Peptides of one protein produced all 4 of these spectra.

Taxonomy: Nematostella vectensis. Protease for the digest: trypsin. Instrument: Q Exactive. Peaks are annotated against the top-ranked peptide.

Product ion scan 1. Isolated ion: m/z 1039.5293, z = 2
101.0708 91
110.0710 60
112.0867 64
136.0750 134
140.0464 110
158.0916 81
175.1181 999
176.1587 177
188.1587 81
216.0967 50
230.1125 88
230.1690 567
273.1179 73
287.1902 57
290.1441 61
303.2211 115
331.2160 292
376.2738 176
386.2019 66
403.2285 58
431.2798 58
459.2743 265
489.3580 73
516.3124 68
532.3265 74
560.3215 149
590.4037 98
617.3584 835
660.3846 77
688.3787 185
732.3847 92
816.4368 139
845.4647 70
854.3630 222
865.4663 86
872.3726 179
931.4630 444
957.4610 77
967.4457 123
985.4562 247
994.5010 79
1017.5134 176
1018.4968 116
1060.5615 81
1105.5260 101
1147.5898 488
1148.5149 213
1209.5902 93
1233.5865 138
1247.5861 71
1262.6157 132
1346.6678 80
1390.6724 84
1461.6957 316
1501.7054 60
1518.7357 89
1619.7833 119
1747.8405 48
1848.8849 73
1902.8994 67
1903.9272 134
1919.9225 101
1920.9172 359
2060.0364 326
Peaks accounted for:
  101.0708 Imm-Q
  112.0867 Imm-R-NH3
  158.0916 y1-NH3
  175.1181 y1
  216.0967 SQ internal
  230.1125 QT internal
  230.1690 tag ion
  273.1179 y2-NH3
  290.1441 y2
  303.2211 a1
  331.2160 b1
  386.2019 y3-NH3
  403.2285 y3
  431.2798 a2
  459.2743 b2
  516.3124 y4
  532.3265 a3
  560.3215 b3
  617.3584 y5
  660.3846 a4
  688.3787 b4
  732.3847 y6
  816.4368 b5
  845.4647 y7
  931.4630 b6
  1018.4968 b7
  1060.5615 y9
  1105.5260 b8
  1147.5898 y10
  1233.5865 b9
  1262.6157 y11
  1346.6678 b10
  1390.6724 y12
  1461.6957 b11
  1501.7054 y13-NH3
  1518.7357 y13
  1619.7833 y14
  1747.8405 y15
  1903.9272 b15
Candidate sequences:
1. (+229.16)-TQTQQDSSQLDTLLDR 99%

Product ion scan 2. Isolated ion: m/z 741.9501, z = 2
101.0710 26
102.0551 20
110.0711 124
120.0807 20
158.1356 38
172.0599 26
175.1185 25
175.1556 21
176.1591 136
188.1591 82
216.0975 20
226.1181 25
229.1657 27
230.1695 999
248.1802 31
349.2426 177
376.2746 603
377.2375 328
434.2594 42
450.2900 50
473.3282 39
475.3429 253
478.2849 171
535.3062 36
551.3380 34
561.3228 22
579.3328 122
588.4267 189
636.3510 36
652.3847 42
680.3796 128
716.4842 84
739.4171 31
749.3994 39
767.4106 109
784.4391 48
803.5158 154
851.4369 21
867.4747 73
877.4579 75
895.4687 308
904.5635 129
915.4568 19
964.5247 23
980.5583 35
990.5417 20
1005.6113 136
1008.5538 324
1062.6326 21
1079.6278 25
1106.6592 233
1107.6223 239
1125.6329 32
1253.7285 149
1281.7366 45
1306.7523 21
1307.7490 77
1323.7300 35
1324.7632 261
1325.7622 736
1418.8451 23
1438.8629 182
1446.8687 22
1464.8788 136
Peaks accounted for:
  101.0710 Imm-Q
  120.0807 Imm-F
  216.0975 SQ internal
  230.1695 tag ion
  349.2426 a1
  376.2746 y1
  377.2375 b1
  450.2900 a2
  475.3429 y2
  478.2849 b2
  551.3380 a3
  561.3228 b3-H2O
  579.3328 b3
  588.4267 y3
  652.3847 a4
  680.3796 b4
  716.4842 y4
  739.4171 a5
  749.3994 b5-H2O
  767.4106 b5
  803.5158 y5
  867.4747 a6
  877.4579 b6-H2O
  895.4687 b6
  904.5635 y6
  980.5583 a7
  990.5417 b7-H2O
  1005.6113 y7
  1008.5538 b7
  1079.6278 a8
  1106.6592 y8
  1107.6223 b8
Candidate sequences:
1. (+229.16)-FTTTSQLVK(+229.16) 99%

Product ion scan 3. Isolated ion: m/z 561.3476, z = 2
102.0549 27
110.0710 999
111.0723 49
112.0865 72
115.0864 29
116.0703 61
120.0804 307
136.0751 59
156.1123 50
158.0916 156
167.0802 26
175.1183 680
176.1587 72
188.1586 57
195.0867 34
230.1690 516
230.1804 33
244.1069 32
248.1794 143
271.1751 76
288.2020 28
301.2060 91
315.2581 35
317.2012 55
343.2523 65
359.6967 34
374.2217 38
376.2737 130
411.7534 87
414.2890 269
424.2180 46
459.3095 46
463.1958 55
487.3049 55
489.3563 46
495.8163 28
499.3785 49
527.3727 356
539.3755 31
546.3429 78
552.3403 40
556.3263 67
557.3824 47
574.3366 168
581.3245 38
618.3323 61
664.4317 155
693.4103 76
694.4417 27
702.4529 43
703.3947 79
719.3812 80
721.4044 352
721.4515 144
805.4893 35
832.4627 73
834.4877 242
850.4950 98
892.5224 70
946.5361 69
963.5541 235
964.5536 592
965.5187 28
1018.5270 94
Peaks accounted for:
  112.0865 Imm-R-NH3
  120.0804 Imm-F
  158.0916 y1-NH3
  175.1183 y1
  230.1690 tag ion
  271.1751 y2-NH3
  288.2020 y2
  317.2012 b1
  374.2217 b2
  459.3095 a3
  487.3049 b3
  546.3429 a4
  552.3403 p-H2O++
  556.3263 b4-H2O
  574.3366 b4
  693.4103 a5
  703.3947 b5-H2O
  721.4044 b5
  805.4893 y7
  834.4877 b6
Candidate sequences:
1. (+229.16)-SGLSFLLR 99%

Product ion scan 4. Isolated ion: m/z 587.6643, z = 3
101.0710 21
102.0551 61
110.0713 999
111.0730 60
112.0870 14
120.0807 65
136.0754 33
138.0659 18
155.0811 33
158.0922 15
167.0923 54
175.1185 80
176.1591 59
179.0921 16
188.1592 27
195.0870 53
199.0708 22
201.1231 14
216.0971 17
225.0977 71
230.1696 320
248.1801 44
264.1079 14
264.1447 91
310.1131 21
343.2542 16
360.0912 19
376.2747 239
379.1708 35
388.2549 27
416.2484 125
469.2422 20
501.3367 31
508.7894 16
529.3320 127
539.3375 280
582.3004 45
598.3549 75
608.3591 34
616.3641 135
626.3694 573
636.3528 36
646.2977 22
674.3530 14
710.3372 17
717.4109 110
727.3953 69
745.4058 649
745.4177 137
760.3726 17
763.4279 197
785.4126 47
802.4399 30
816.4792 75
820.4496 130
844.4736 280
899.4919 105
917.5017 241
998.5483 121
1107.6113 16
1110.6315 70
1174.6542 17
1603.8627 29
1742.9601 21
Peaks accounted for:
  102.0551 Imm-E
  110.0713 Imm-H
  111.0730 Imm-H isotope
  136.0754 Imm-Y
  155.0811 PG internal
  167.0923 GH-CO internal
  195.0870 GH internal
  201.1231 LS internal
  225.0977 HS internal
  230.1696 tag ion
  376.2747 y1
  379.1708 PGHS internal
  388.2549 a1
  416.2484 b1
  501.3367 a2
  508.7894 y7++
  529.3320 b2
  539.3375 y2
  598.3549 b3-H2O
  608.3591 y3-H2O
  616.3641 b3
  626.3694 y3
  717.4109 a4
  727.3953 b4-H2O
  745.4058 b4
  745.4177 y4-H2O
  763.4279 y4
  802.4399 y5-H2O
  816.4792 a5
  820.4496 y5
  844.4736 b5
  899.4919 y6-H2O
  917.5017 y6
  998.5483 b7
Candidate sequences:
1. (+229.16)-WLSEVPGHSYK(+229.16) 99%

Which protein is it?
E3 ubiquitin-protein ligase UBR4 (NEMVEDRAFT_v1g183554, A7RYW5).